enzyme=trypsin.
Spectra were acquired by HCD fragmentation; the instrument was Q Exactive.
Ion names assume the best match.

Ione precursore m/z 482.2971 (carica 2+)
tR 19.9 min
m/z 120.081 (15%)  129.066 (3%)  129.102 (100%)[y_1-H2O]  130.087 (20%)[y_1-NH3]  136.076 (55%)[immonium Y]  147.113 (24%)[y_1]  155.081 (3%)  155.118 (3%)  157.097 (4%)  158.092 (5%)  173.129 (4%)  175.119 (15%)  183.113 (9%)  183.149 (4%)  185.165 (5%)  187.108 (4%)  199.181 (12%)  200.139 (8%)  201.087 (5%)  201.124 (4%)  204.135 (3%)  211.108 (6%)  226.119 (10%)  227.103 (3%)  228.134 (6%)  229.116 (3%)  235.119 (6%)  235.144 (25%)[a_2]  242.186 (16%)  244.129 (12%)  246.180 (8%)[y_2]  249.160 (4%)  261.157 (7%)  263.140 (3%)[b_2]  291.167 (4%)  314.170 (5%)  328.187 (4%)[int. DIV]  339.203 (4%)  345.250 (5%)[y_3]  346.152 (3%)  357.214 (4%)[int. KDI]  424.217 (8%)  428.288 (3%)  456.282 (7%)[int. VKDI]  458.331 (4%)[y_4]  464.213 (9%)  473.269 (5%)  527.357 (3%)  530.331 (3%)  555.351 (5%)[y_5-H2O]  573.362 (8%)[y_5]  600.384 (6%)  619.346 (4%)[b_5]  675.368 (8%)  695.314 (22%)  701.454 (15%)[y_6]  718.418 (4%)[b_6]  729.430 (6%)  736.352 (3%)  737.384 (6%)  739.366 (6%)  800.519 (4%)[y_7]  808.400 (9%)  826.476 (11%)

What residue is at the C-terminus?
The residue is lysine (K).

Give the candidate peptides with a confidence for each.
YVKDIVVK
Est. probability: 0.99
Also possible: n/a